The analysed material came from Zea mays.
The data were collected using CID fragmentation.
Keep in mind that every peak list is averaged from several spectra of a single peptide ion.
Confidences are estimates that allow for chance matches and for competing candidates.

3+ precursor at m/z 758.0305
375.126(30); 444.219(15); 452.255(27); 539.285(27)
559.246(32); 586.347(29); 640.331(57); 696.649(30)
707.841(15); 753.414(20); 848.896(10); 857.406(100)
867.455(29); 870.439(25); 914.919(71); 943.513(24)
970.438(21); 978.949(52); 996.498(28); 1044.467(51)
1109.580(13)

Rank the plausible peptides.
ALMQDPAMSSMLENLTSPAHK (confidence 99%)

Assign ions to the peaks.
452.26  y4
539.29  y5
640.33  y6
753.41  y7
867.46  y8
996.50  y9
1109.58  y10
707.84  y13^2
857.41  y16^2
914.92  y17^2
978.95  y18^2
1044.47  y19^2
696.65  y19^3
444.22  b4
559.25  b5
848.90  y16-17^2
970.44  y18-17^2
375.13  internal MQD